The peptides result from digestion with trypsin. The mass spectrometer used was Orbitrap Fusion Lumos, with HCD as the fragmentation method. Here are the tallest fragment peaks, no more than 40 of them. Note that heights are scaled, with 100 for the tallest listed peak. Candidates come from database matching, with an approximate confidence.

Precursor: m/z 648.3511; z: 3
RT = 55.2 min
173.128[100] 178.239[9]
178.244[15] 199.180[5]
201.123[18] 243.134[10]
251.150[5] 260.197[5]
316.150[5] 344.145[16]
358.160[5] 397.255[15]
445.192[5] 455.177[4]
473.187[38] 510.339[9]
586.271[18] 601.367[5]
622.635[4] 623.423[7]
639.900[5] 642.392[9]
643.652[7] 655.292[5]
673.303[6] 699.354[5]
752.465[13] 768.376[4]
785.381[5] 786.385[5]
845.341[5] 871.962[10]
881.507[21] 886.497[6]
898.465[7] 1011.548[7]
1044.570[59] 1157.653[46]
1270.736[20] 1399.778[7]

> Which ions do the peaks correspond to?
y2 +IK = 260.197, y3 +H = 397.255, y4 +L = 510.339, y5 +L = 623.423, y6 +E = 752.465, y7 +E = 881.507, y8 +Y = 1044.570, y9 +I = 1157.653, y10 +I = 1270.736, y11 +E = 1399.778, y14^2 +DDL = 871.962, b2 +TV = 201.123, b3 +D = 316.150, b6 +DLE = 673.303, b7 +I = 786.385, b6-18 = 655.292, b7-18 = 768.376, a2 = 173.128, LE internal = 243.134, LH internal = 251.150, DDL internal = 344.145, DLE internal = 358.160, DDLE internal = 473.187

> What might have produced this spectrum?
TVDDLEIIYEELLHIK (0.99)